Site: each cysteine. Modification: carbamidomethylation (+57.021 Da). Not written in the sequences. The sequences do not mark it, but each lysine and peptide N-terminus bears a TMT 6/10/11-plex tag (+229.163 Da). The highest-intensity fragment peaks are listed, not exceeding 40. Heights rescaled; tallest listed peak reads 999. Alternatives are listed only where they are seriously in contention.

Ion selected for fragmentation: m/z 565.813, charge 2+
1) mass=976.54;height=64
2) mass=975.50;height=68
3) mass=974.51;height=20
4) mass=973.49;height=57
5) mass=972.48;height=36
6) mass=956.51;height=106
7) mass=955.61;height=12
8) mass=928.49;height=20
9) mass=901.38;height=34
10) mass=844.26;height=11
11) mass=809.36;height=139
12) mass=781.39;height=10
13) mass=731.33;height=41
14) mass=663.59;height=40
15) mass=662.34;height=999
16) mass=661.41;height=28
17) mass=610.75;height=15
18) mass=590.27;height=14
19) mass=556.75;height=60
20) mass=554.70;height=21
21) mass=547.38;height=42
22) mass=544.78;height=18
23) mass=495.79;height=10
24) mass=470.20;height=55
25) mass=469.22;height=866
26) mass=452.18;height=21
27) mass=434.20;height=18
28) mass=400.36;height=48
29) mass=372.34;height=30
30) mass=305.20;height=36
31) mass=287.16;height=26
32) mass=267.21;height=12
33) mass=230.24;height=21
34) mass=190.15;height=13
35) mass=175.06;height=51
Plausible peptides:
#1 GIFDFFR, probability 99%
Explained intensity: 82% | Cleavages seen: 6 of 6 | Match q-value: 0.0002 | Source protein: RNA helicase (PAPYR_702, A0ABQ8UW72) | Protein positions: 363-369 | Taxon: Paratrimastix pyriformis
Fragment ions:
175.06  y1
469.22  y3
731.33  y5
287.16  b1
400.36  b2
547.38  b3
662.34  b4
809.36  b5
956.51  b6
305.20  y2-NH3
452.18  y3-NH3
372.34  a2
556.75  precursor-H2O++
470.20  y3 13C

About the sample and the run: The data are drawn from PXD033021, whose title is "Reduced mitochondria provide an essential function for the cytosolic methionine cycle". organism=Paratrimastix pyriformis. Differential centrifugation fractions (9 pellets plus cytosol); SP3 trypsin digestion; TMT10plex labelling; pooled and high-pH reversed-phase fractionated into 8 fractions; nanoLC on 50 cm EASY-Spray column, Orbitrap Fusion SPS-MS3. Conditions of this sample: material: cells; tmt channels: differential centrifugation subcellular fractions (LOPIT). The enzyme used for digestion was trypsin. Fragment spectra were generated by CID and measured on Orbitrap Fusion. Fragment m/z values are accurate only to about 0.5.